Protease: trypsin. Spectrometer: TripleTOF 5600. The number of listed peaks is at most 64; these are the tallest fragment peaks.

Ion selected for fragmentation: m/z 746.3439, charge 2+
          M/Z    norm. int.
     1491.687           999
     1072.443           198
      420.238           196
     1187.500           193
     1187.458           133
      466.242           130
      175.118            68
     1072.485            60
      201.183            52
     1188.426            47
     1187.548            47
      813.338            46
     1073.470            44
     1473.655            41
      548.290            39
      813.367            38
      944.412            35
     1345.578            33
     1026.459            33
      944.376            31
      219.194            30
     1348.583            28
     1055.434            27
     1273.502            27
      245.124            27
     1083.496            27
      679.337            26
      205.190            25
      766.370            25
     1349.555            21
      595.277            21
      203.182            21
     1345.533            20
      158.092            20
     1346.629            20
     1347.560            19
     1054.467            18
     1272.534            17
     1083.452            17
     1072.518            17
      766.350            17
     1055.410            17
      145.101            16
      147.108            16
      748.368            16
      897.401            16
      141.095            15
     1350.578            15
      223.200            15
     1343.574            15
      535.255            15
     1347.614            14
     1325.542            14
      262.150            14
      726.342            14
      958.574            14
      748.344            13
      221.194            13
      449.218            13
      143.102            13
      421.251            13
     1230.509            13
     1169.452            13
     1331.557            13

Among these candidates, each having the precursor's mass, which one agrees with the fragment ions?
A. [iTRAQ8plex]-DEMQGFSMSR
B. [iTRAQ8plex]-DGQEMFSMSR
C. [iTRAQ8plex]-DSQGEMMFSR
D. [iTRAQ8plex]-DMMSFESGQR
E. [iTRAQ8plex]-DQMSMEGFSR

E: [iTRAQ8plex]-DQMSMEGFSR.

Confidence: confident, 99%
Peaks accounted for: 175.118 is y1, 262.150 is y2, 466.242 is y4, 595.277 is y5, 813.367 is y7, 944.412 is y8, 1072.443 is y9, 420.238 is b1, 548.290 is b2, 679.337 is b3, 766.370 is b4, 897.401 is b5, 1026.459 is b6, 1083.496 is b7, 158.092 is y1-NH3, 245.124 is y2-NH3, 449.218 is y4-NH3, 1055.434 is y9-NH3, 748.368 is b4-H2O, 1491.687 is precursor